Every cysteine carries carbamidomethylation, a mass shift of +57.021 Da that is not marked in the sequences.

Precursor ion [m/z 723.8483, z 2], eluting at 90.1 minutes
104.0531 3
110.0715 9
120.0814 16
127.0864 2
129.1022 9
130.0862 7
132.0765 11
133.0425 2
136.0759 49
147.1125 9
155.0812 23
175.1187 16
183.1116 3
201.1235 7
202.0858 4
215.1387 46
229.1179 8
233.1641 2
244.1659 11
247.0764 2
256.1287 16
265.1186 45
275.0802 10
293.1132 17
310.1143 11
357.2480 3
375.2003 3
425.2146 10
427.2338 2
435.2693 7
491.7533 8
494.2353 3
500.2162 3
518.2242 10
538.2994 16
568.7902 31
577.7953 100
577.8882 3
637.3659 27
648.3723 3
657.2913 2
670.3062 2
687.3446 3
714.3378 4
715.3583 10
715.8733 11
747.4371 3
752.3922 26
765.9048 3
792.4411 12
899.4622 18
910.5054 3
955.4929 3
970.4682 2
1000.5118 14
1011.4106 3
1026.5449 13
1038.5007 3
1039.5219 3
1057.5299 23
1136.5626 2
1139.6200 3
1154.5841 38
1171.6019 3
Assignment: YEPGTFDVIYSR
Posterior probability: 0.99
Other possibilities: n/a
Modified residues: none
Chemical formula: C67H95N15O21
Monoisotopic mass: 1445.6827 Da
Precursor mass error: -0.4 ppm
Backbone bonds with an ion: 9 of 11
Protein: phosphoethanolamine N-methyltransferase (NEMVEDRAFT_v1g164983, A7S0M9)
Species: Nematostella vectensis
Observed mass: 1445.682 Da
Annotation: y1 = 175.1187, y3 = 425.2146, y4 = 538.2994, y5 = 637.3659, y6 = 752.3922, y7 = 899.4622, y8 = 1000.5118, y9 = 1057.5299, y10 = 1154.5841, y10 2+ = 577.7953, b2 = 293.1132, y8-H2O 2+ = 491.7533, y9-H2O = 1039.5219, y10-H2O 2+ = 568.7902, a2 = 265.1186, internal PG-CO = 127.0864, internal PG = 155.0812, internal PGT = 256.1287, internal PGTFD = 518.2242, imm(F) = 120.0814, imm(Y) = 136.0759

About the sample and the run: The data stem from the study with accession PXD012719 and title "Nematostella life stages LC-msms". The sample was prepared from Nematostella vectensis. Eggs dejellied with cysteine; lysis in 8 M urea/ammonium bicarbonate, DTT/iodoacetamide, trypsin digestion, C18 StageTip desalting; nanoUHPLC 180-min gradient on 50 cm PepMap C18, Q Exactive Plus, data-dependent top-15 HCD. Proteins were subjected to digestion with trypsin. The peptide ions were fragmented by HCD.